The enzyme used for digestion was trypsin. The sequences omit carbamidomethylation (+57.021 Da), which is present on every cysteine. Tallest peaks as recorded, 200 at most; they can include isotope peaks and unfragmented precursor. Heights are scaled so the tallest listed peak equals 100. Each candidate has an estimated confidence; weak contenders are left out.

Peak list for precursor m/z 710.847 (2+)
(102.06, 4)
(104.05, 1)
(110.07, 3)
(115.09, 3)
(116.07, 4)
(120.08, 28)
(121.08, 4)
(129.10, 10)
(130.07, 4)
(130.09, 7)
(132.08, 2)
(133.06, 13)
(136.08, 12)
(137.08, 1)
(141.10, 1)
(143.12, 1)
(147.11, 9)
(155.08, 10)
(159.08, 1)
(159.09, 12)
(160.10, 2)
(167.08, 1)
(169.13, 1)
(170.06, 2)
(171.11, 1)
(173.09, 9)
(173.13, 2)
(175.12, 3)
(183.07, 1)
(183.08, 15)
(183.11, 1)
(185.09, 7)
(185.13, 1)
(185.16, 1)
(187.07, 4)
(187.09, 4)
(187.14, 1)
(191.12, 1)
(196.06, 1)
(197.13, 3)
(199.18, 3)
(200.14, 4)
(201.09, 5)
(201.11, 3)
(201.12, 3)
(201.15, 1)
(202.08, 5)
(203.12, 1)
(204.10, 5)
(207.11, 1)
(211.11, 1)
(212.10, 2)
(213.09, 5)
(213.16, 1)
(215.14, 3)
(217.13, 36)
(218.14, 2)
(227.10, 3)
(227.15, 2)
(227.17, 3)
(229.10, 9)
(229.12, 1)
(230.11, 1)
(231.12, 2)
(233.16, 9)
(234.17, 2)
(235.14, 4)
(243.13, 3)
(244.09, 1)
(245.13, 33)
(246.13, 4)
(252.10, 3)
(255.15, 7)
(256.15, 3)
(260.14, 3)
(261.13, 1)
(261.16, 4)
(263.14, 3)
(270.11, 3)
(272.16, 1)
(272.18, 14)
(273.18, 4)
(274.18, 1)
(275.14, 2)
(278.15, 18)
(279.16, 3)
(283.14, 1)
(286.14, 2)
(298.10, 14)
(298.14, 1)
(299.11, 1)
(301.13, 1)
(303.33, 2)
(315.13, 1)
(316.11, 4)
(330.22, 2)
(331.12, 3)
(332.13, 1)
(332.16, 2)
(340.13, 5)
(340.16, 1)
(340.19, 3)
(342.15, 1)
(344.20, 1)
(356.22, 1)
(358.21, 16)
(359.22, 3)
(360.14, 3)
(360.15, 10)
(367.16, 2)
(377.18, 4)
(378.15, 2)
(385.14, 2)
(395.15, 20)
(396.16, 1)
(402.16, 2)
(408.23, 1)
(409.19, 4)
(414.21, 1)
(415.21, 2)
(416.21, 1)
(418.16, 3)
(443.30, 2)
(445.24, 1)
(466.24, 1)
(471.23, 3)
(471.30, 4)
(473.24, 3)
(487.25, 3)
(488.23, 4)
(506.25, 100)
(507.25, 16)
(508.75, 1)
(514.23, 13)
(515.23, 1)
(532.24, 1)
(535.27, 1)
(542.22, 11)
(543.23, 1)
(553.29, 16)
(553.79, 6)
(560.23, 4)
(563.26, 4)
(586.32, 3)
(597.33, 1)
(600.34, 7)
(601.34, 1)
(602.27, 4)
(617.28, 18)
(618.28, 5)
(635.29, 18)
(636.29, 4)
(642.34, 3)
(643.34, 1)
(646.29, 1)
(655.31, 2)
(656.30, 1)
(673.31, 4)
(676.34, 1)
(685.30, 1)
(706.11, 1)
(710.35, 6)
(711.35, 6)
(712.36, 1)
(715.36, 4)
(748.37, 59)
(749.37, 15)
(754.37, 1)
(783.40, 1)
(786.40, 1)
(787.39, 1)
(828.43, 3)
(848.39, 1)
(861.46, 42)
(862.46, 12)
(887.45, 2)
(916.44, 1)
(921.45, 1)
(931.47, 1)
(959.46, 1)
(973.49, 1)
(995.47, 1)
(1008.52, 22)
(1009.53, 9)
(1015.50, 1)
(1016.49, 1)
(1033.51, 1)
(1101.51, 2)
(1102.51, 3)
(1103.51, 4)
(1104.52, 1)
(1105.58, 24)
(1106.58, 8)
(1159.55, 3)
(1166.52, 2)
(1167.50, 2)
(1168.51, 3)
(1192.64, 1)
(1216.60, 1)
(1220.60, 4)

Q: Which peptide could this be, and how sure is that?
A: EADPFILEPMMK, secure

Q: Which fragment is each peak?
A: 102.06 is a1, 104.05 is M immonium, 120.08 is F immonium, 121.08 is F immonium isotope, 129.10 is y1-H2O, 130.09 is y1-NH3, 147.11 is y1, 159.08 is int. AD-CO, 173.09 is a2, 183.08 is b2-H2O, 185.09 is int. DP-CO, 187.07 is int. AD, 199.18 is int. IL-CO, 201.09 is b2, 201.11 is int. PM-CO, 213.09 is int. DP, 215.14 is int. LE-CO, 217.13 is int. PF-CO, 218.14 is int. PF-CO isotope, 227.10 is int. EP, 227.17 is int. IL, 229.10 is int. PM, 233.16 is int. FI-CO, 234.17 is int. FI-CO isotope, 243.13 is int. LE, 245.13 is int. PF, 246.13 is int. PF isotope, 260.14 is y2-H2O, 261.13 is y2-NH3, 261.16 is int. FI, 278.15 is y2, 279.16 is y2 isotope, 298.10 is b3-H2O, 299.11 is b3-H2O isotope, 316.11 is b3, 340.19 is int. LEP, 356.22 is int. ILE, 358.21 is int. PFI, 359.22 is int. PFI isotope, 360.15 is int. DPF, 395.15 is b4-H2O, 396.16 is b4-H2O isotope, 409.19 is y3, 471.23 is int. LEPM, 471.30 is int. PFIL, 473.24 is int. DPFI, 488.23 is y4-H2O, 506.25 is y4, 507.25 is y4 isotope, 532.24 is a5, 542.22 is b5-H2O, 543.23 is b5-H2O isotope, 553.29 is y9++, 553.79 is y9++ isotope, 560.23 is b5, 600.34 is int. PFILE, 601.34 is int. PFILE isotope, 617.28 is y5-H2O, 618.28 is y5-H2O isotope, 635.29 is y5, 636.29 is y5 isotope, 655.31 is b6-H2O, 673.31 is b6, 748.37 is y6, 749.37 is y6 isotope, 786.40 is b7, 861.46 is y7, 862.46 is y7 isotope, 1008.52 is y8, 1009.53 is y8 isotope, 1105.58 is y9, 1106.58 is y9 isotope, 1220.60 is y10

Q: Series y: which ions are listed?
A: y1, y2, y3, y4, y5, y6, y7, y8, y9 and y10.

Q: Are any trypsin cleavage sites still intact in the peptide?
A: None present.

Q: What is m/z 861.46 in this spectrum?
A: m/z 861.46 = y7; the last 7 residues (ILEPMMK), charge 1+.

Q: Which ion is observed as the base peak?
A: The peak at m/z 506.25 belongs to y4, i.e. the last 4 residues (PMMK), charge 1+.